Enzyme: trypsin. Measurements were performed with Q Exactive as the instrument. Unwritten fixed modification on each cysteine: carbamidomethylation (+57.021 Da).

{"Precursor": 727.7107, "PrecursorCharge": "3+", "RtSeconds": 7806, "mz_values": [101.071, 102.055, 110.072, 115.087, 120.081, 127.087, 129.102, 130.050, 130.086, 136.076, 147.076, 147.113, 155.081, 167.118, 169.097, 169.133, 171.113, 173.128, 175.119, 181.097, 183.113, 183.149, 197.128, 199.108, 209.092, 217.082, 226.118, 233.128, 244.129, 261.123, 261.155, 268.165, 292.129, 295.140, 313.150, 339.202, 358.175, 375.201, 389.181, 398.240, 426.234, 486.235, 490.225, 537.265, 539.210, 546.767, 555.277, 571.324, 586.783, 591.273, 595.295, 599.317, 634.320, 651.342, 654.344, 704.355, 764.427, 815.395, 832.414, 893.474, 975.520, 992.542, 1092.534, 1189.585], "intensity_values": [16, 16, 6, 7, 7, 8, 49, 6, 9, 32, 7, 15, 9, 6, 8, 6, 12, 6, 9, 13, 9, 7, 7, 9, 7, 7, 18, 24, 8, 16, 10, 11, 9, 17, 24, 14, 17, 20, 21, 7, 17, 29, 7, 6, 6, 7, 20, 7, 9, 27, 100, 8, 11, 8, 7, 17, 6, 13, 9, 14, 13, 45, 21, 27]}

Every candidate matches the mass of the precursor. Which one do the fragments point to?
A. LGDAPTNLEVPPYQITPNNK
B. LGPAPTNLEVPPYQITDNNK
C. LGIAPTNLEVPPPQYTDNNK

Answer: B, LGPAPTNLEVPPYQITDNNK.

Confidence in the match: 99%
What each peak is: {"147.113": "y1", "261.155": "y2", "375.201": "y3", "490.225": "y4", "591.273": "y5", "704.355": "y6", "832.414": "y7", "1092.534": "y9", "546.767": "y9 2+", "1189.585": "y10", "595.295": "y10 2+", "171.113": "b2", "268.165": "b3", "339.202": "b4", "651.342": "b7", "764.427": "b8", "893.474": "b9", "992.542": "b10", "129.102": "y1-H2O", "130.086": "y1-NH3", "244.129": "y2-NH3", "358.175": "y3-NH3", "815.395": "y7-NH3", "586.783": "y10-NH3 2+", "634.320": "b7-NH3", "975.520": "b10-NH3", "127.087": "int GP-CO", "155.081": "int GP", "169.097": "int PA", "169.133": "int VP-CO", "181.097": "int PT-H2O", "197.128": "int VP", "199.108": "int PT", "217.082": "int TD", "226.118": "int GPA", "233.128": "int PY-CO", "261.123": "int PY", "292.129": "int YQ", "295.140": "int PTN-H2O", "313.150": "int PTN", "389.181": "int PYQ", "426.234": "int PTNL", "486.235": "int PPYQ", "555.277": "int PTNLE", "599.317": "int PPYQI", "654.344": "int PTNLEV", "101.071": "Imm-Q", "102.055": "Imm-E", "136.076": "Imm-Y"}